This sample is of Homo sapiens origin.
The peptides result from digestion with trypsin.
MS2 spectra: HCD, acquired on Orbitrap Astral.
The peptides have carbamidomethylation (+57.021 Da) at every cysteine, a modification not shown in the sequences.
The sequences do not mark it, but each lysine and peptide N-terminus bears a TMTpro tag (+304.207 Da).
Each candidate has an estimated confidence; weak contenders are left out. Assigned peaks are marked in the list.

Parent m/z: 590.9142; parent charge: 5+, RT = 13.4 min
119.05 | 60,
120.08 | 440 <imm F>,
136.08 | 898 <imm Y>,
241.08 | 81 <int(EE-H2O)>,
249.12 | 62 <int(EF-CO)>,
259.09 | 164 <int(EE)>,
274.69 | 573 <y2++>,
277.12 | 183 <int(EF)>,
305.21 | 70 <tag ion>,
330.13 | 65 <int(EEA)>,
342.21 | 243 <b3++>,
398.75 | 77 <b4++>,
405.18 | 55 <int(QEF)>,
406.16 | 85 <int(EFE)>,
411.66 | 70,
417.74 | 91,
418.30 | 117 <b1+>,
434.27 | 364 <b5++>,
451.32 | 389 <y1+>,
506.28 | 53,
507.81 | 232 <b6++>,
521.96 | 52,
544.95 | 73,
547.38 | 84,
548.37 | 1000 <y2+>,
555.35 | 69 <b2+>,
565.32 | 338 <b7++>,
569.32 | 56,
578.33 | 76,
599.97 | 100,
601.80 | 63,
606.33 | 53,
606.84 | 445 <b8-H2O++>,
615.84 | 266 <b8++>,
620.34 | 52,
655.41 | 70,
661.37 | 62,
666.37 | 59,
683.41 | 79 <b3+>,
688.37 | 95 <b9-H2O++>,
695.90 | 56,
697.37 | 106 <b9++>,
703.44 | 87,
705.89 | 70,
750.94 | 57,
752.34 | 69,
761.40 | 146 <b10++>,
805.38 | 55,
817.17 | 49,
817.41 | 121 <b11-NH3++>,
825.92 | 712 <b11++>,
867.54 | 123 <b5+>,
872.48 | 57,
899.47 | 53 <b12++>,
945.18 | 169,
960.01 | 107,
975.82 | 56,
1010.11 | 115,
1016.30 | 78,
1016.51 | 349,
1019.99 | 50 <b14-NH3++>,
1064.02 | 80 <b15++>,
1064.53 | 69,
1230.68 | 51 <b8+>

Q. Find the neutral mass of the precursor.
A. That works out to 2949.535 Da: (m/z − 1.00728) × 5.

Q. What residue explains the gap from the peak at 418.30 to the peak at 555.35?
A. A difference of 137.05 is observed; it matches histidine (H), residue mass 137.06.

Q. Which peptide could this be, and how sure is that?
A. LHQLAFDTYQEFEEAYIPK
Est. probability: 99%

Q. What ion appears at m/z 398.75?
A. The peak at m/z 398.75 belongs to b4++, i.e. the first 4 residues (LHQL), charge 2+.

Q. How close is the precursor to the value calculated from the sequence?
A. The calculated m/z comes out at 590.9155, for an error of -2.1 ppm.

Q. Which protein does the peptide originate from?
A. Somatotropin (GH1, P01241), residues 46 to 64.

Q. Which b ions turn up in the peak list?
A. b1, b2, b3, b4, b5, b6, b7, b8, b9, b10, b11, b12 and b15.